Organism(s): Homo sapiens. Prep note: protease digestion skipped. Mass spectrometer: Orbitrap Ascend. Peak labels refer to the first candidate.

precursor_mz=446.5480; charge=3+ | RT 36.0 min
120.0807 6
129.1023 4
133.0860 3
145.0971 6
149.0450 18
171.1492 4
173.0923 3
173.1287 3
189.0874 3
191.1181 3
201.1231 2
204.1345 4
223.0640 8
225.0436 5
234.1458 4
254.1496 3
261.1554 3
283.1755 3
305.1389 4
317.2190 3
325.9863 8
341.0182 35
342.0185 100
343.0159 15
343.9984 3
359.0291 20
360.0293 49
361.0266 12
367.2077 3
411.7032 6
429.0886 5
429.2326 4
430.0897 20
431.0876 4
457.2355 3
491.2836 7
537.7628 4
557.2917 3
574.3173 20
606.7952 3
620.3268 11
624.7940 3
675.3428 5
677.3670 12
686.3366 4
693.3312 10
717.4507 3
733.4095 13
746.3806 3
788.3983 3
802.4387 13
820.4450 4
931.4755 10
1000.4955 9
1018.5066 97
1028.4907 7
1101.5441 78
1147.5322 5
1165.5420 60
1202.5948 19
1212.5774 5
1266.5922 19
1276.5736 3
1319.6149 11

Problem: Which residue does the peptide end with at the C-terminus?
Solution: Residue: arginine (R).

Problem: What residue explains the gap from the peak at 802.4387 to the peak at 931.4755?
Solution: The observed gap, 129.0368, agrees with the residue mass of glutamate (E), 129.0426.

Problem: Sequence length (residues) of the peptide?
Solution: It contains 11 residues.

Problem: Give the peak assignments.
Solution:
- 574.3173: y4
- 802.4387: y6 +VE
- 931.4755: y7 +E
- 1018.5066: y8 +S
- 1165.5420: y9 +M[Oxidation]
- 1266.5922: y10 +T
- 173.0923: b2 +AT
- 557.2917: y4-NH3
- 686.3366: y5-NH3
- 457.2355: y7-H2O(2+)
- 1000.4955: y8-H2O
- 1101.5441: y9-CH4SO
- 1147.5322: y9-H2O
- 1202.5948: y10-CH4SO
- 624.7940: y10-H2O(2+)
- 145.0971: a2

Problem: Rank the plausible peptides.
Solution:
  ATM[Oxidation]SEVEWRGR - confident, 99%

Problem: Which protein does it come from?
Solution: Signal recognition particle subunit SRP68 (SRP68, Q9UHB9), residues 291 to 301.

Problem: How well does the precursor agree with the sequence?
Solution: The m/z calculates to 446.5471, so the error is +2.1 ppm.

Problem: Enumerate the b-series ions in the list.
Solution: b2.

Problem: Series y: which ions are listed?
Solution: y4, y6, y7, y8, y9 and y10.